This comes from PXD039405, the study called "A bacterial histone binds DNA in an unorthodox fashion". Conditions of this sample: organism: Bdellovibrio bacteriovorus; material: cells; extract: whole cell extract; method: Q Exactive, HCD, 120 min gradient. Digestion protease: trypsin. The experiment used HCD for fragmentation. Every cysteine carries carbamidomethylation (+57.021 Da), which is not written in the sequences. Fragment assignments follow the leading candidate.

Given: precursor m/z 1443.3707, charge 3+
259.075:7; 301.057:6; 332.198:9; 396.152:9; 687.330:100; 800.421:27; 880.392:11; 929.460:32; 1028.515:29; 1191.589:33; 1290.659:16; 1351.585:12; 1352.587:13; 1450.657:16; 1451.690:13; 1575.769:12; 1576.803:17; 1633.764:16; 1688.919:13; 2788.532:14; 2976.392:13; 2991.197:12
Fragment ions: y3+ +GQK (332.20) | y6+ +PEE (687.33) | y7+ +L (800.42) | y8+ +E (929.46) | y9+ +V (1028.52) | y10+ +Y (1191.59) | y11+ +V (1290.66) | y14+ +GEV (1575.77) | b3+ +EHE (396.15) | b7+ (880.39) | b11+ (1351.59) | b12+ +V (1450.66) | b14-NH3+ (1633.76) | b11+ 13C (1352.59)
Candidate: EHEWAQVDENIVTVGITEFAQDQLGEVVYVELPEEGQK - 0.90
Elemental formula: C192H291N47O67 | Calculated mass: 4327.0808 Da | Precursor mass error: +2.2 ppm | Bonds covered: 12 of 37 | Protein match: Glycine cleavage system H protein (gcvH, A0A1Z3NBC6) | Location: 14-51 | Protein's organism: Bdellovibrio bacteriovorus | Measured neutral mass: 4327.090 Da